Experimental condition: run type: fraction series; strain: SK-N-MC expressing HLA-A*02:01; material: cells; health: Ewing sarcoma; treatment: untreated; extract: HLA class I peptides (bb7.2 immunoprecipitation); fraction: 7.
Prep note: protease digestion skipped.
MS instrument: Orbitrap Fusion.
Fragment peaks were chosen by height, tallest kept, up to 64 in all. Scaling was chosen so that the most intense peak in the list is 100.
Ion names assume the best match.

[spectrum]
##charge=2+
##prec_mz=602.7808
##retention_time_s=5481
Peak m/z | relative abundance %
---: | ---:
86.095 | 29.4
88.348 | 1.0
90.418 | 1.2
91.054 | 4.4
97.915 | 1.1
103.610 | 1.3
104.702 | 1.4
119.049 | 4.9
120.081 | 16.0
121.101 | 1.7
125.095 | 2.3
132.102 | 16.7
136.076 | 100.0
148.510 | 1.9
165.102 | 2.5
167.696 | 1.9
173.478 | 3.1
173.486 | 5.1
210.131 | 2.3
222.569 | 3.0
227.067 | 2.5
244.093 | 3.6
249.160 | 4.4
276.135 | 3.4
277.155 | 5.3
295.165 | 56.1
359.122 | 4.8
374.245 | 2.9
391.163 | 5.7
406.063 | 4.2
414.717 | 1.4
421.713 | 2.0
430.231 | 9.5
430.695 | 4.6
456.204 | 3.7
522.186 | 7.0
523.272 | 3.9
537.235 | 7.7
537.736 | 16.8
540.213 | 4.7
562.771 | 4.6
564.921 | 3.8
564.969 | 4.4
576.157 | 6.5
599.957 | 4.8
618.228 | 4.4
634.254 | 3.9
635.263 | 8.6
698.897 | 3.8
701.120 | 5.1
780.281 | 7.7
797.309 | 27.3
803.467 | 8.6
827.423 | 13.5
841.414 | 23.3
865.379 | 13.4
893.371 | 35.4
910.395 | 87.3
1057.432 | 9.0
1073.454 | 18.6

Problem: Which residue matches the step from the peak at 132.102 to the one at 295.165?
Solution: Spacing 163.063 -> tyrosine (Y), residue mass 163.063.

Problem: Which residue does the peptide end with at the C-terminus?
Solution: Leucine or isoleucine [L/I].

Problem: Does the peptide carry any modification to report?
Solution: No modifications to list.

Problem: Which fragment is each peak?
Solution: [(86.095, "imm(L/I)"), (120.081, "imm(F)"), (132.102, "y1"), (136.076, "imm(Y)"), (244.093, "int QD"), (276.135, "b2"), (277.155, "y2-H2O"), (295.165, "y2"), (359.122, "int DEN"), (391.163, "b3"), (522.186, "int DENY"), (634.254, "b5"), (780.281, "b6-NH3"), (797.309, "b6"), (893.371, "b7-NH3"), (910.395, "b7"), (1073.454, "b8")]

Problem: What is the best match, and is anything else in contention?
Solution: FQDENYLYL
Assignment confidence: 99%

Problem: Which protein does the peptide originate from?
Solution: Myotonin-protein kinase (DMPK, Q09013), residues 138 to 146.

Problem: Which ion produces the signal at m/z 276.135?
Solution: The ion b2 gives the peak at m/z 276.135; it corresponds to the first 2 residues (FQ), charge 1+.

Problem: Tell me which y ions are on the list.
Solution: y1 and y2.